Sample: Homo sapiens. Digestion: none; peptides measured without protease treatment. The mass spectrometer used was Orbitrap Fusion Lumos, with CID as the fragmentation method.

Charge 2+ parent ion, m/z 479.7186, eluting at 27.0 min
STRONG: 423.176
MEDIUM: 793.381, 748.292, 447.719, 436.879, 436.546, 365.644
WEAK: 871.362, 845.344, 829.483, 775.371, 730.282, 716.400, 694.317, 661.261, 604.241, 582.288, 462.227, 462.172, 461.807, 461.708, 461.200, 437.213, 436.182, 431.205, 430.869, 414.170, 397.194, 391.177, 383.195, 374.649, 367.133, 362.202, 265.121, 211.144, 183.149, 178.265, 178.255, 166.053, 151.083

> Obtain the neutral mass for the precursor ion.
With 1.00728 as the proton mass, (m/z − 1.00728) × 2 = 957.423 Da.

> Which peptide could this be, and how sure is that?
LPSGSDHVM(ox)
Probability: 0.99

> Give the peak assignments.
166.05  y(1)
265.12  y(2)
604.24  y(5)
661.26  y(6)
748.29  y(7)
374.65  y(7)²⁺
845.34  y(8)
423.18  y(8)²⁺
211.14  b(2)
694.32  b(7)
793.38  b(8)
397.19  b(8)²⁺
730.28  y(7)-H2O
365.64  y(7)-H2O²⁺
391.18  y(8)-CH4SO²⁺
414.17  y(8)-H2O²⁺
775.37  b(8)-H2O
183.15  a(2)
447.72  prec-CH4SO²⁺

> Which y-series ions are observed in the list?
y1, y2, y5, y6, y7 and y8.

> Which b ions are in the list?
b2, b7 and b8.